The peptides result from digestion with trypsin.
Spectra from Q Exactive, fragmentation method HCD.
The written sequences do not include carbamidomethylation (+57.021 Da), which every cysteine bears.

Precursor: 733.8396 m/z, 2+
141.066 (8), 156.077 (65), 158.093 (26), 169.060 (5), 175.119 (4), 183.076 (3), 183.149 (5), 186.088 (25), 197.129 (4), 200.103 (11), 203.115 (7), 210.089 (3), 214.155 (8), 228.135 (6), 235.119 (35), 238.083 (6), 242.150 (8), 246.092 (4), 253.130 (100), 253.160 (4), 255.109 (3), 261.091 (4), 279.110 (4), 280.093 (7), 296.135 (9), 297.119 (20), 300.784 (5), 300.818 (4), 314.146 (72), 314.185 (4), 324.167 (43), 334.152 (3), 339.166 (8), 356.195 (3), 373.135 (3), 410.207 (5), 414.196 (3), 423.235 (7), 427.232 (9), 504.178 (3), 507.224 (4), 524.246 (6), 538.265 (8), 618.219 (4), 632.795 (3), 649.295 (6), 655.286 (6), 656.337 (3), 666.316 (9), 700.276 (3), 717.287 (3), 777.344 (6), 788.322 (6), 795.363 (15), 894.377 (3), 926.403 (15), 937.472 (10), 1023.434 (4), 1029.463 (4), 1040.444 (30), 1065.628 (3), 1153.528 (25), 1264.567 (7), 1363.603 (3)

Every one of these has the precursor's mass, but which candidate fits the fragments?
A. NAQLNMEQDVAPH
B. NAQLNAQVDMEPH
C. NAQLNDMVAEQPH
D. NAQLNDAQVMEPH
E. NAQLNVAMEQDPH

The answer is A, NAQLNMEQDVAPH. Matched b and y ions: 13 for A, 8 for B, 8 for C, 8 for D and 8 for E.

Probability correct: 0.99
Peak annotations: 253.130 (y2); 314.146 (b3); 156.077 (y1); 324.167 (y3); 235.119 (y2-H2O); 1040.444 (y9); 158.093 (a2); 186.088 (b2); 1153.528 (y10); 297.119 (b3-NH3); 795.363 (y7); 926.403 (y8); 200.103 (internal-AQ); 427.232 (b4); 296.135 (b3-H2O); 666.316 (y6); 242.150 (internal-QL); 538.265 (y5); 214.155 (internal-QL-CO); 1264.567 (y11-NH3); 423.235 (y4); 524.246 (b5-NH3); 655.286 (b6-NH3); 228.135 (internal-LN); 649.295 (y6-NH3); 410.207 (b4-NH3); 169.060 (b2-NH3); 246.092 (internal-NM); 261.091 (internal-ME); 356.195 (internal-QLN); 504.178 (internal-MEQD); 373.135 (internal-EQD); 414.196 (internal-QDVA)